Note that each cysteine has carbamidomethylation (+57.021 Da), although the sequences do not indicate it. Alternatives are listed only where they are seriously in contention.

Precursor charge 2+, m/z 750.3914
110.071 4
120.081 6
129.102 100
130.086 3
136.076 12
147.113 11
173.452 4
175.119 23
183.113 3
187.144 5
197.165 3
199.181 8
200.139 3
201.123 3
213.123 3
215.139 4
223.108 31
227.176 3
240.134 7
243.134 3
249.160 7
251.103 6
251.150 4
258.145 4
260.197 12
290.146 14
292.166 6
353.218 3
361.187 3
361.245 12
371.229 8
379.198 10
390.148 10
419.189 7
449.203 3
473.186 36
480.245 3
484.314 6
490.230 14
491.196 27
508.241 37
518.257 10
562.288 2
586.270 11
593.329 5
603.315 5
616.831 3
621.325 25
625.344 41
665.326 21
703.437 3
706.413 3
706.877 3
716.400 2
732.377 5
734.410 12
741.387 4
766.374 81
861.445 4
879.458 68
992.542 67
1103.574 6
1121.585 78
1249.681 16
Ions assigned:
y1 +R	175.119
y2 +D	290.146
y3 +E	419.189
y4 +V	518.257
y5 +F	665.326
y6 +T	766.374
y7 +I	879.458
y8 +L	992.542
y9 +E	1121.585
y10 +K	1249.681
y10^2+	625.344
y11^2+ +Y	706.877
b2 +SY	251.103
b3 +K	379.198
b4 +E	508.241
b5 +L	621.325
b6 +I	734.410
y7-H2O	861.445
y9-H2O	1103.574
y10-NH3^2+	616.831
b3-H2O	361.187
b4-H2O	490.230
b5-H2O	603.315
b6-H2O	716.400
a2	223.108
a4	480.245
a5	593.329
a6	706.413
precursor-H2O^2+	741.387
internal IT-CO	187.144
internal LI-CO	199.181
internal IT	215.139
internal LI	227.176
internal KE-H2O	240.134
internal EL	243.134
internal KE	258.145
internal YK	292.166
internal KEL-H2O	353.218
internal KEL	371.229
internal KELI	484.314
immonium F	120.081
immonium Y	136.076
Candidates, best first: {"SYKELITFVEDR": "almost certain, 99%"}
PTMs: none
Elemental formula: C68H106N16O22
Theoretical neutral mass: 1498.7668 Da
Precursor error: +1.0 ppm
Explained intensity: 72%
Bonds covered: 11 of 11
Protein match: dTDP-glucose 4,6-dehydratase (rfbB2, A0AA86AP28)
Residues: 282-293
Residues whose order the peaks leave open: none

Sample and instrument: The study covers Sulfurospirillum multivorans and Sulfurospirillum cavolei NBRC 109482. Conditions of this sample: material: cells; extract: crude extract, short SDS gel cleanup. Proteolytic enzyme: trypsin. Fragmentation by HCD; spectra measured on Orbitrap Fusion.